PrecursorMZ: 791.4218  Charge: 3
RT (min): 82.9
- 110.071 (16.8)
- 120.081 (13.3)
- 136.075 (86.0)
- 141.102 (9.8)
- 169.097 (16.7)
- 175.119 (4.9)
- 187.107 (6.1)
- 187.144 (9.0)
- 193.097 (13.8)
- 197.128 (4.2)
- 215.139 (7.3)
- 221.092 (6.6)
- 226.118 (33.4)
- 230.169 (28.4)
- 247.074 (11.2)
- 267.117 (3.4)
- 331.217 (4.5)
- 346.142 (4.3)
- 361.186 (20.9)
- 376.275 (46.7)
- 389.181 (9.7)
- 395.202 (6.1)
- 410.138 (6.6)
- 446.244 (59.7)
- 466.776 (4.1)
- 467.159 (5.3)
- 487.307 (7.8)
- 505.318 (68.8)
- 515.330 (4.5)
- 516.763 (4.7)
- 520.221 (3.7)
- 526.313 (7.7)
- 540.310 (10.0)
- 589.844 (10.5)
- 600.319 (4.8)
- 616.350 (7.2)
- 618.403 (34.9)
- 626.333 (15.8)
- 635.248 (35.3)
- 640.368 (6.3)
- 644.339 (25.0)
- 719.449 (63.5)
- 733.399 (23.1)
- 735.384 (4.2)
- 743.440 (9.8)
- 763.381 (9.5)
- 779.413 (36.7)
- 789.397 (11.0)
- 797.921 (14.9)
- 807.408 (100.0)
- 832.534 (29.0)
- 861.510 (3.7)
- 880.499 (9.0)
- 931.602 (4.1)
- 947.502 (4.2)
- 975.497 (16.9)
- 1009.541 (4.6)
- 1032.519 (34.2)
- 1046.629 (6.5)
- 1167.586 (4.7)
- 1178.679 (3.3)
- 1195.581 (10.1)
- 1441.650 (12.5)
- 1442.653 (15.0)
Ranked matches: {"[TMT6plex]-TDPTYPAGYMDVITLEK[TMT6plex]": 0.99}
Modified residues: a TMT 6/10/11-plex tag on the N-terminus and a TMT 6/10/11-plex tag on K17 | Chemical formula: C102[13C]8H172N20[15N]2O33S | Bonds covered: 14 of 16 | Protein match: Small ribosomal subunit protein eS4 (RpS4, P41042) | Location: 78-94 | Neutral mass: 2371.244 Da
Peaks accounted for: 136.075 (Y immonium); 141.102 (int PA-CO); 169.097 (int PA); 187.144 (int IT-CO); 193.097 (int GY-CO); 197.128 (int IT-H2O); 215.139 (int IT); 221.092 (int GY); 226.118 (int PAG); 230.169 (cleaved tag); 247.074 (int MD); 331.217 (b1); 346.142 (int MDV); 376.275 (y1); 389.181 (int YPAG); 410.138 (int YMD); 446.244 (b2); 467.159 (int GYMD); 487.307 (y2-H2O); 505.318 (y2); 520.221 (int PAGYM); 616.350 (a4); 618.403 (y3); 626.333 (b4-H2O); 635.248 (int PAGYMD); 644.339 (b4); 719.449 (y4); 779.413 (a5); 789.397 (b5-H2O); 807.408 (b5); 832.534 (y5); 931.602 (y6); 947.502 (a7); 975.497 (b7); 1032.519 (b8); 1046.629 (y7); 1167.586 (a9); 1195.581 (b9); 1441.650 (b11); 1442.653 (b11 M+1)

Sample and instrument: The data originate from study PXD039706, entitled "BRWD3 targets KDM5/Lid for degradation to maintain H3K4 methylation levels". Derived from Drosophila melanogaster. Sample conditions: material: embryos; time: 18-24 h after egg laying; extract: anti-HA immunoprecipitation; mixed conditions: BRWD3-HA IP and Oregon-R control IP, 3 replicates each. The peptides come from proteins digested with trypsin. Fragmentation was carried out by HCD, with Orbitrap Fusion as the instrument.